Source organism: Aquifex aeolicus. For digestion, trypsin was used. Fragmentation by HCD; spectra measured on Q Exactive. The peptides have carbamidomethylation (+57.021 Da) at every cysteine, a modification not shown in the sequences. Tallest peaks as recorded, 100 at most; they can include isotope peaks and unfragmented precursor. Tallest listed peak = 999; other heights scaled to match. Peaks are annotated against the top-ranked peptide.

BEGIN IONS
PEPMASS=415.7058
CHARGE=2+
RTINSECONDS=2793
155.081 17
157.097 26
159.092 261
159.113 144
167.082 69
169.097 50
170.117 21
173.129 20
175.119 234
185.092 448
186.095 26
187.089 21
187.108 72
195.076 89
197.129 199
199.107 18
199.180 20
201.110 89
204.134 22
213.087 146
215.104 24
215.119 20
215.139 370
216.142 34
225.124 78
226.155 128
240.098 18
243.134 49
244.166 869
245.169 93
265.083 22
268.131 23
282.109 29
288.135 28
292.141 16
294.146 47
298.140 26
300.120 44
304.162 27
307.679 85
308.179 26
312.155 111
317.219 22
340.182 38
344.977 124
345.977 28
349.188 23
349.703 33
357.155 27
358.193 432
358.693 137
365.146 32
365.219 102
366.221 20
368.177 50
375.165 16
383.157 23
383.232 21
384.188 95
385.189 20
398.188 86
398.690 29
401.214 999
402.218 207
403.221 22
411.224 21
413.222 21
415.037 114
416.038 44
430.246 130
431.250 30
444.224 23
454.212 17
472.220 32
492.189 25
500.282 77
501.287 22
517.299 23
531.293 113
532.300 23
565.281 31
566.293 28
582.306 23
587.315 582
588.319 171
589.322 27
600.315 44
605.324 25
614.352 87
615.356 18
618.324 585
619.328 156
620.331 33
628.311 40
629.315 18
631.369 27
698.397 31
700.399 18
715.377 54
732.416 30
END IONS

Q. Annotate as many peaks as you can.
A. 244.166 = y2 +PK; 430.246 = y3 +W; 531.293 = y4 +T; 618.324 = y5 +S; 715.377 = y6 +P; 358.193 = y6++; 213.087 = b2 +DP; 300.120 = b3 +S; 226.155 = y2-H2O; 413.222 = y3-NH3; 600.315 = y5-H2O; 349.188 = y6-H2O++; 195.076 = b2-H2O; 282.109 = b3-H2O; 383.157 = b4-H2O; 185.092 = a2; 357.155 = int STW-H2O; 375.165 = int STW; 385.189 = int TWP; 472.220 = int PSTW; 159.092 = immonium W; 186.095 = a2 iso1; 245.169 = y2 iso1; 358.693 = y6++ iso1; 431.250 = y3 iso1; 532.300 = y4 iso1; 619.328 = y5 iso1; 620.331 = y5 iso2

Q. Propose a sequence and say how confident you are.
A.
1) DPSTWPK, probability 0.98

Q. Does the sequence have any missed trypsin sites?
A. The peptide contains none.